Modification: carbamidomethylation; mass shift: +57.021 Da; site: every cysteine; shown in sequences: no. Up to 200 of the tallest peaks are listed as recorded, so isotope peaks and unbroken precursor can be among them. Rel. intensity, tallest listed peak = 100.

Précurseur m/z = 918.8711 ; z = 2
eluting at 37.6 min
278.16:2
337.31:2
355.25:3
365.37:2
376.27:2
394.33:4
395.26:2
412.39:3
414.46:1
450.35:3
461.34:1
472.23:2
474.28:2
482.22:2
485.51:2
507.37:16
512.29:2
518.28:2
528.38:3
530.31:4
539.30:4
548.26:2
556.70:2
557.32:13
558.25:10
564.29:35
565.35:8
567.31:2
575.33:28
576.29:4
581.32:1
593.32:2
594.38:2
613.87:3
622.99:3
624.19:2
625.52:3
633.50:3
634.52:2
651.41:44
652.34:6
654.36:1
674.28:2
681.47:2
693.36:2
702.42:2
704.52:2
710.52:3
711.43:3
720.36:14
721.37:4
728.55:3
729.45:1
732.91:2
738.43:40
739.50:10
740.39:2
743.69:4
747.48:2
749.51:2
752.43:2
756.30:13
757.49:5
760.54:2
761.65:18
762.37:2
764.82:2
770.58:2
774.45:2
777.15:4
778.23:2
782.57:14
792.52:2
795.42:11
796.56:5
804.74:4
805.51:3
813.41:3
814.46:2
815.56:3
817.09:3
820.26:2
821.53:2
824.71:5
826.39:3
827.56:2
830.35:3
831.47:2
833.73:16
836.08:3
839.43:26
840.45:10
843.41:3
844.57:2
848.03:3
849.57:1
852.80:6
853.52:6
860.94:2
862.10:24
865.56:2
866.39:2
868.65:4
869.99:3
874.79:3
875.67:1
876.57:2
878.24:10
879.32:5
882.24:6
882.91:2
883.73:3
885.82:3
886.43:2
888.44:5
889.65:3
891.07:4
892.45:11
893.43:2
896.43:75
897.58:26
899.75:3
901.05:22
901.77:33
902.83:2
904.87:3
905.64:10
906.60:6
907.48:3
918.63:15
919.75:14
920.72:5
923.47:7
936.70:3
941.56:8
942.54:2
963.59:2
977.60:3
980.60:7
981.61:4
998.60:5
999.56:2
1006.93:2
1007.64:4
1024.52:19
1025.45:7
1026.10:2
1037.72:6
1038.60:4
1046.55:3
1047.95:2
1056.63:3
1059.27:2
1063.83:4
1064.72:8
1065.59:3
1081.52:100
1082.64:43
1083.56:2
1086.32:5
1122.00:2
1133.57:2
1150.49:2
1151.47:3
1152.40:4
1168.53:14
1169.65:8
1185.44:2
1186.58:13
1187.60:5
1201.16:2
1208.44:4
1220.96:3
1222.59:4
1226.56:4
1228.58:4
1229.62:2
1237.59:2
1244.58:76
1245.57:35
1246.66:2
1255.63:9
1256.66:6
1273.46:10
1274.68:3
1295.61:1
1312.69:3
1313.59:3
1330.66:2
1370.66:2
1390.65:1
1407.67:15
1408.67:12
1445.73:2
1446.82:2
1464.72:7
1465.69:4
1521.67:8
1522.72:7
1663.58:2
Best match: GGGGSGGYYGQGGMSGGGW[+31.9898]R (very likely, 85%); else anything else (long shot, 15%)
Elemental formula: C75H105N25O28S
Error: -0.3 ppm
Matched intensity: 62%
Backbone bonds with an ion: 15 of 19
Neutral mass: 1835.728 Da
Annotated peaks:
b6-H2O	355.25
y2-NH3	376.27
y3	450.35
y4	507.37
y5	564.29
b8-H2O	575.33
b8	593.32
y6	651.41
y6 M+1	652.34
b9-H2O	738.43
b9-H2O M+1	739.50
b9	756.30
b9 M+1	757.49
y15^2	761.65
y7	782.57
b10-H2O	795.42
b10-H2O M+1	796.56
b10	813.41
b10 M+1	814.46
y17^2	833.73
y8	839.43
y8 M+1	840.45
y18^2	862.10
y9	896.43
y9 M+1	897.58
b11-H2O	923.47
b11	941.56
b11 M+1	942.54
b12	998.60
b12 M+1	999.56
y10	1024.52
y10 M+1	1025.45
y11	1081.52
y11 M+1	1082.64
b14-H2O	1168.53
b14-H2O M+1	1169.65
b14	1186.58
b14 M+1	1187.60
y12-H2O	1226.56
y12	1244.58
y12 M+1	1245.57
b15-H2O	1255.63
b15-H2O M+1	1256.66
b15	1273.46
b16-NH3	1313.59
y13	1407.67
y13 M+1	1408.67
y14	1464.72
y14 M+1	1465.69
y15	1521.67
y15 M+1	1522.72

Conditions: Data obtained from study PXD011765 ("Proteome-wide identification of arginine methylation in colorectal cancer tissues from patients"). organism=Homo sapiens. Digestion: trypsin. The spectra come from LTQ Orbitrap Velos, and fragmentation was by CID. Fragment masses are of low resolution, good to about 0.5 m/z.